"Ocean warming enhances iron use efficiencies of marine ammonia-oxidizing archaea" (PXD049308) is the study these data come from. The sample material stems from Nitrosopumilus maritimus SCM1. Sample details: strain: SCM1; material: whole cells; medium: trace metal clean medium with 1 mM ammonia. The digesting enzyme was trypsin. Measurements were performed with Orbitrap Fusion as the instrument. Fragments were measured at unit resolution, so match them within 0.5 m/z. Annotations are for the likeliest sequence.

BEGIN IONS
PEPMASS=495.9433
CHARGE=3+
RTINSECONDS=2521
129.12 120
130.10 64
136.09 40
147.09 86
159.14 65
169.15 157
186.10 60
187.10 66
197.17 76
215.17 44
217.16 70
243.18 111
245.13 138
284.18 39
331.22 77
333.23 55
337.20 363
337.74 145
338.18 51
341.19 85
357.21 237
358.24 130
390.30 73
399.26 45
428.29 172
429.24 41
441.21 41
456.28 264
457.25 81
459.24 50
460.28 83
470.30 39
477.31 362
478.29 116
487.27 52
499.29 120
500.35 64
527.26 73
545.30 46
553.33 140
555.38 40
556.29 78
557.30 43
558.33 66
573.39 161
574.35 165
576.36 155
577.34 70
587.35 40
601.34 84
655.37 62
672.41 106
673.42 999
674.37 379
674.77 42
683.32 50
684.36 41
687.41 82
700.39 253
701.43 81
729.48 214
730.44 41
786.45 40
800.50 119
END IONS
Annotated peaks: y1-H2O (129.12), y1 (147.09), immonium W (159.14), a2 (215.17), b2 (243.18), y2 (333.23), y6^2 (337.20), b3 (357.21), y3 (390.30), a4 (428.29), b4 (456.28), b4 13C (457.25), y4-H2O (459.24), y4-NH3 (460.28), y4 (477.31), y4 13C (478.29), b5 (553.33), y5-H2O (558.33), y5 (576.36), y6-H2O (655.37), y6 (673.42), y6 13C (674.37), b6 (700.39), b6 13C (701.43), y7 (786.45)
Likeliest peptide: LENVPFIPVSGWK (confidence 0.99)
PTMs: none; Precursor error: +3.6 ppm; Cleavages seen: 11 of 12; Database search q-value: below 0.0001; Protein match: Elongation factor 1-alpha (tuf, A9A3J8); Protein positions: 183-195; Species: Nitrosopumilus maritimus